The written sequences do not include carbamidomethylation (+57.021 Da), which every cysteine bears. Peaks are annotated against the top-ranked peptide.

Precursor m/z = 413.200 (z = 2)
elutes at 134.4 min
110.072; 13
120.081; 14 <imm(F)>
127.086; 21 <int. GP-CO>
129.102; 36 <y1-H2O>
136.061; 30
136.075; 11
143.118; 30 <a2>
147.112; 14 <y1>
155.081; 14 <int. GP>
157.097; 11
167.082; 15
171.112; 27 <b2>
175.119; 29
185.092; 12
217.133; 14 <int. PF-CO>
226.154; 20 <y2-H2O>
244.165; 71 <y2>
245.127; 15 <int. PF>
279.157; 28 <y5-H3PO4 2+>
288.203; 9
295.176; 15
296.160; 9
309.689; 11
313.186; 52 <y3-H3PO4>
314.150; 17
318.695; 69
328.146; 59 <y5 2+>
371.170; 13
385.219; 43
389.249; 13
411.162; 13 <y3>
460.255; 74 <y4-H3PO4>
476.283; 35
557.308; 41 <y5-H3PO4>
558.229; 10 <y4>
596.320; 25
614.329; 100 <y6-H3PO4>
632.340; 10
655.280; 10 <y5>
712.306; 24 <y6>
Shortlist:
1. LGPFS[Phospho]PK (firm, 99%)
Mods: phosphorylation on S5
Calculated monoisotopic mass: 824.3834 Da
Intensity explained: 64%
Cleavages seen: 6 of 6
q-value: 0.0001
From protein: Zinc finger protein 296 (ZNF296, Q8WUU4)
Protein positions: 48-54
Species: Homo sapiens
Neutral mass: 824.385 Da

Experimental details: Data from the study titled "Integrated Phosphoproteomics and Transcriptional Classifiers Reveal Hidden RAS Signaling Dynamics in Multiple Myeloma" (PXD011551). Sample source (organism): Homo sapiens. Phosphoproteomics of human multiple myeloma cell lines to study RAS-related signaling. Here two lines, MM.1S and AMO-1, are profiled in three biological replicates each, label-free. Cells lysed in guanidine HCl, trypsin digested, desalted on C18, phosphopeptides enriched by Fe3+-IMAC; nanoLC 3.5 h gradient on C18, Q Exactive Plus, data-dependent HCD, label-free. Proteolysis was carried out with trypsin. MS/MS on Q Exactive Plus, fragmentation by HCD.